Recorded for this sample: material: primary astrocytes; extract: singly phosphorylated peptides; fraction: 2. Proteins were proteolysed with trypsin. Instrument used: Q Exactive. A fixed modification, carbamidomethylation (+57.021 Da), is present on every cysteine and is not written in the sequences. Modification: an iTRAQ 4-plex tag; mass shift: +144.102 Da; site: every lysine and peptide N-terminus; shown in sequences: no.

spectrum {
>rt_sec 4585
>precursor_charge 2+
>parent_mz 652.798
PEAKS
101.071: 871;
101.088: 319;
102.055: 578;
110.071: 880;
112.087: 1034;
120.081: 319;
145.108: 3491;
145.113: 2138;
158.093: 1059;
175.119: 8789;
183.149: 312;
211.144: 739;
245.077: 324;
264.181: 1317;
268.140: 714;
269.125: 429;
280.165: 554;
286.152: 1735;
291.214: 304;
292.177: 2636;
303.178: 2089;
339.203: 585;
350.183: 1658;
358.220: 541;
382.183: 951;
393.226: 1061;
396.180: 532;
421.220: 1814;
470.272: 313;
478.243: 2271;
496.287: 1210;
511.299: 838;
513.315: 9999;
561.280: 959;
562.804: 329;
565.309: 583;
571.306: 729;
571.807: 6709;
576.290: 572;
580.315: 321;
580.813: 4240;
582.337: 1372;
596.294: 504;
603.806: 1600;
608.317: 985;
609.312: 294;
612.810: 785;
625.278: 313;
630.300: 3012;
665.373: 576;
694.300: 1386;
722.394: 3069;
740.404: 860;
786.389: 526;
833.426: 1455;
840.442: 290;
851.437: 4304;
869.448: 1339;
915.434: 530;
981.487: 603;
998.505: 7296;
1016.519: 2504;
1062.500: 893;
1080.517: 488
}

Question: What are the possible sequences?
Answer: FEGM[+15.9949]S[+79.9663]PLQR, very strong, 99%

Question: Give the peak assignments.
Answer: y1+ +R (175.119), y2+ +Q (303.178), y4+ +PL (513.315), b1+ +F (292.177), b2+ +E (421.220), b3+ +G (478.243), b4+ +M[+15.9949] (625.278), y1-NH3+ (158.093), y2-NH3+ (286.152), y4-NH3+ (496.287), y5-H3PO4+ (582.337), y7-H3PO4+ (786.389), y8-H3PO4+ (915.434), b4-CH4SO+ (561.280), b5-H3PO4+ (694.300), a1+ (264.181), a2+ (393.226), p-H3PO4++ (603.806), int. PLQ (339.203), imm Q (101.071), imm E (102.055), imm R-NH3 (112.087), imm F (120.081), intact tag (145.108)

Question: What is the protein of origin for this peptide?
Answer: BolA-like protein 1 (Bola1, Q9D8S9), residues 77 to 85.

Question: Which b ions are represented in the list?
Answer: b1, b2, b3 and b4.